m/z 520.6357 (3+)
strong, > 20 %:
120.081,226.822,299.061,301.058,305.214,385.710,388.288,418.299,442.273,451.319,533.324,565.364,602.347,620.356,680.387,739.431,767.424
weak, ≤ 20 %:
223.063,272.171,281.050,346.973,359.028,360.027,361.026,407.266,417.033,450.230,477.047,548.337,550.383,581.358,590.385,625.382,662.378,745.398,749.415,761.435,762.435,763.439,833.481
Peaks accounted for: 620.356 -> b3 | 767.424 -> b4 | 451.319 -> y1 | 305.214 -> cleaved tag | 680.387 -> y3 | 533.324 -> b2 | 120.081 -> Imm-F | 739.431 -> a4 | 565.364 -> y2 | 602.347 -> b3-H2O | 418.299 -> b1 | 548.337 -> y2-NH3 | 749.415 -> b4-H2O | 662.378 -> y3-H2O
Matches:
  [+304.2071]-IDSFIDNK[+304.2071] - 99%
Mods: a TMTpro tag on the N-terminus and a TMTpro tag on K8
Molecular formula: C58[13C]14H116N12[15N]4O21
Error: +0.0 ppm
Intensity explained: 49%
Bonds covered: 7 of 7
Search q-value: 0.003
Protein match: Uncharacterized protein (Bd2363, Q6MKM5)
Position in protein: 49-56
Organism: Bdellovibrio bacteriovorus
Observed mass: 1558.885 Da
Stretches of unproven order: none

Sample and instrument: Material from Bdellovibrio bacteriovorus HD100 was analysed. Sample details: strain: HD100 and K-12 MG1655; material: cell pellet; genotype: wild type; medium: Ca/HEPES buffer. Protease used: trypsin. The instrument was Orbitrap Fusion Lumos.